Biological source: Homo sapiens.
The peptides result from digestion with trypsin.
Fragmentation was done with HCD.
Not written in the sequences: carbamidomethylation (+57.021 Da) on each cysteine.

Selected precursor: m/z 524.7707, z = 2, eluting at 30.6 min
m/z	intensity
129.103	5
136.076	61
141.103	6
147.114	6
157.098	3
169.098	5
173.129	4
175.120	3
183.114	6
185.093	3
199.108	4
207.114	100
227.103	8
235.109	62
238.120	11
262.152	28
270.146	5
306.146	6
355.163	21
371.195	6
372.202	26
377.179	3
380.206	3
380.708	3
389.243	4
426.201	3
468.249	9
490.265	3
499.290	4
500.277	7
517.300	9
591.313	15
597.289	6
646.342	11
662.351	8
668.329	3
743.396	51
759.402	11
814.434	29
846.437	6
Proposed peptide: AYAPEQLQ[Deamidated]K [almost certain]
Modifications: deamidation on Q8 | Calculated mass: 1047.5237 Da | Precursor error: +3.0 ppm | Intensity explained: 79% | Bond coverage: 6 of 8 | Species: Homo sapiens | Order not fixed by the main ion series: A1-Y2, L7-Q8
Assignments: 129.103 is y1-H2O, 136.076 is Imm-Y, 141.103 is int(AP-CO), 147.114 is y1, 169.098 is int(AP), 199.108 is int(PE-CO), 207.114 is a2, 227.103 is int(PE), 235.109 is b2, 306.146 is b3, 355.163 is int(PEQ), 371.195 is int(EQL), 372.202 is y6^2, 389.243 is y3, 426.201 is int(APEQ), 468.249 is int(PEQL), 499.290 is y4-H2O, 500.277 is y4-NH3, 517.300 is y4, 597.289 is int(PEQLQ[Deamidated]), 646.342 is y5, 743.396 is y6, 814.434 is y7